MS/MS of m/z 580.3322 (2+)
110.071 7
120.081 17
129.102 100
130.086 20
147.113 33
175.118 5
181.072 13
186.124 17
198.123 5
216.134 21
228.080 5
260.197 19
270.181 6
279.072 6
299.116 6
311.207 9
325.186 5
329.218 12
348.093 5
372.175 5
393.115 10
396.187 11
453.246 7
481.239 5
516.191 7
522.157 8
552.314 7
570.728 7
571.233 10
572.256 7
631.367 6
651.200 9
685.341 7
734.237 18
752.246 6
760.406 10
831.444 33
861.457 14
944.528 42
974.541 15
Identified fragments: 147.11: y1, 260.20: y2, 631.37: y5, 760.41: y6, 831.44: y7, 944.53: y8, 216.13: b2, 329.22: b3, 129.10: y1-H2O, 130.09: y1-NH3, 198.12: b2-H2O, 311.21: b3-H2O, 372.18: int EIE
Interpretation: SKLAEIEEIK (prob. 0.99)
Chemical formula: C51H90N12O18 | Theoretical neutral mass: 1158.6496 Da | Backbone bonds with an ion: 6 of 9 | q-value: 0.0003 | Neutral mass: 1158.650 Da

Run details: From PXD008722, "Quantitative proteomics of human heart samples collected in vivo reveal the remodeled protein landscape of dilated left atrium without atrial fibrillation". The sample under study is from Homo sapiens. Conditions of this sample: material: right atrium biopsy; clinical group: mitral valve regurgitation; fraction: 5. The enzyme used for digestion was trypsin. Acquisition details: instrument Q Exactive, fragmentation HCD.